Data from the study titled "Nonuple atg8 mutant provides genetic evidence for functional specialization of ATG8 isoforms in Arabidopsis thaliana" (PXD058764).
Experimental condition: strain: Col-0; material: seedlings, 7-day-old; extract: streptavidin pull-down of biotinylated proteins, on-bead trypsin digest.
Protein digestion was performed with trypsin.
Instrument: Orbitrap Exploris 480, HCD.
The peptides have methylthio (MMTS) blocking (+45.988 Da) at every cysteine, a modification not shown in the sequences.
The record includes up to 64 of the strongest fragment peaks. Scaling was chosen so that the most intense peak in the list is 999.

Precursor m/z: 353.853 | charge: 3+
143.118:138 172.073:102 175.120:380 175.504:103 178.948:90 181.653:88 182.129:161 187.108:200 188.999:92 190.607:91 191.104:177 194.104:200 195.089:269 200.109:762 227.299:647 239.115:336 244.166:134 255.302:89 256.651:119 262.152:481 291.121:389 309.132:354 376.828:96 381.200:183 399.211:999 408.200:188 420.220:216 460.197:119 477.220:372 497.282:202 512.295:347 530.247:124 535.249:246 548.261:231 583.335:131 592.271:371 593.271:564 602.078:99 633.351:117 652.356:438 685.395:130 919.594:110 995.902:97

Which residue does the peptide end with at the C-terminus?
Arginine [R].

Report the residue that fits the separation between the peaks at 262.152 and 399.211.
Subtraction gives 137.059, which matches the residue mass of histidine (H) (137.059).

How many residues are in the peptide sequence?
It has 10 residues.

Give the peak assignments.
y1 175.120 | y2 262.152 | y3 399.211 | y3++ 200.109 | y4 512.295 | y4++ 256.651 | y5 583.335 | y6 652.356 | b2 195.089 | b3 309.132 | b4 408.200 | b5 477.220 | b5++ 239.115 | b6 548.261 | y3-H2O 381.200 | y3-H2O++ 191.104 | b3-H2O 291.121 | b5-NH3 460.197 | b6-H2O 530.247 | internal-GN 172.073

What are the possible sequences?
HGNVS[-18.0106]ALHSR
Assignment confidence: probable, 90%